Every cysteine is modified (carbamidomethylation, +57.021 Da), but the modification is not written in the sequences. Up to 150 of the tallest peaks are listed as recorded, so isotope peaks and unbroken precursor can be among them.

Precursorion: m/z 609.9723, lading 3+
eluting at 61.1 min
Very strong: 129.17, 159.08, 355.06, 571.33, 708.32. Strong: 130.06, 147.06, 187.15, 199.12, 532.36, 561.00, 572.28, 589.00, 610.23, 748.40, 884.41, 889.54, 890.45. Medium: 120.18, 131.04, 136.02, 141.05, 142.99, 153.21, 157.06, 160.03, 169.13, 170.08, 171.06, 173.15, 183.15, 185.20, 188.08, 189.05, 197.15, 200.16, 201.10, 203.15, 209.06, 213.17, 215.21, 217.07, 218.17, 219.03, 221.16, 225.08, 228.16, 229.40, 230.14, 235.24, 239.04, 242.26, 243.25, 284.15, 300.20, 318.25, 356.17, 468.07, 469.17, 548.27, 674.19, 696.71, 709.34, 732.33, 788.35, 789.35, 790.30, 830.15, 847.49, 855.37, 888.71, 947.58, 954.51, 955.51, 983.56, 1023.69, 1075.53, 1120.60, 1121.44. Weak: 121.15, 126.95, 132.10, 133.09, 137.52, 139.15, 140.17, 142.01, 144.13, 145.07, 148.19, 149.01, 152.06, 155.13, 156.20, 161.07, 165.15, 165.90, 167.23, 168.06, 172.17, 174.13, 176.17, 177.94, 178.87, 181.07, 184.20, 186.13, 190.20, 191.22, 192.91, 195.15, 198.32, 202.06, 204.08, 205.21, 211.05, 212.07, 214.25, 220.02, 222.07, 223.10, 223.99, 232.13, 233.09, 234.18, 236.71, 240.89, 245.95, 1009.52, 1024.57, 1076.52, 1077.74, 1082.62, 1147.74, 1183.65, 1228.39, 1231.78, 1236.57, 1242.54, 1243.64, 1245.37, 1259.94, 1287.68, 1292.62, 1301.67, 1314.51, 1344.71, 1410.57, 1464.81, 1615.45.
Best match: RWLDHPEELSEAFAK
Estimated confidence: secure
Lower-ranked matches: none
Molecular formula: C83H122N22O25
Backbone bonds with an ion: 10 of 14
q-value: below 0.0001
Fragment ions:
Imm-F: 120.18
a1 or y1-H2O: 129.17
y1: 147.06
Imm-W: 159.08
y3²⁺: 183.15
y2-NH3: 201.10
y2: 218.17
b7²⁺: 468.07
b8²⁺: 532.36
y5-NH3: 548.27
y10²⁺: 561.00
b4: 571.33
b4 iso1: 572.28
b9²⁺: 589.00
b11²⁺: 696.71
b5: 708.32
b5 iso1: 709.34
b12²⁺: 732.33
b6-NH3: 788.35
y9: 1023.69
y9 iso1: 1024.57
y10: 1120.60
y10 iso1: 1121.44

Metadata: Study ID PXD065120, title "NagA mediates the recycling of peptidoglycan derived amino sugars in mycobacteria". Species of origin: Mycolicibacterium smegmatis. Sample conditions: material: whole cells; medium: Middlebrook 7H9; time: mid-exponential phase (OD600 0.8); genotype: nagA deletion mutant. Digested with trypsin. Tandem mass spectra were obtained on Orbitrap Fusion. Fragment tolerance: 0.5 m/z.